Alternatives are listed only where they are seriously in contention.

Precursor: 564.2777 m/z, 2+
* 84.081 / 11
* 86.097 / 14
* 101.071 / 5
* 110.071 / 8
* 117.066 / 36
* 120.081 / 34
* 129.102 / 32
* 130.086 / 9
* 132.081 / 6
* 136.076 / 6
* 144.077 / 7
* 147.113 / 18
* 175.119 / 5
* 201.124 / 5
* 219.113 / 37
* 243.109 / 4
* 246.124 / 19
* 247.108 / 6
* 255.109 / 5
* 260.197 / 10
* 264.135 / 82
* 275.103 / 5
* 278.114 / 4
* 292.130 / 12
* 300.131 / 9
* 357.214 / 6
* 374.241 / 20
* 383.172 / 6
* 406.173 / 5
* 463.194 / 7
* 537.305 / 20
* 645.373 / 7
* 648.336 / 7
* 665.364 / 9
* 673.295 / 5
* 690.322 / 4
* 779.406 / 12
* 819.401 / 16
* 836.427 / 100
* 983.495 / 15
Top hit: unknown
Precursor neutral mass: 1126.541 Da

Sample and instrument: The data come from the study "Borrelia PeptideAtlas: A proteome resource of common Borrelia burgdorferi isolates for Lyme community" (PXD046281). The sample analysed here came from Borreliella burgdorferi. Experimental condition: run type: fraction series; strain: B31-5A4; extract: total proteome, high pH reversed-phase fractionation; fraction: fraction 1.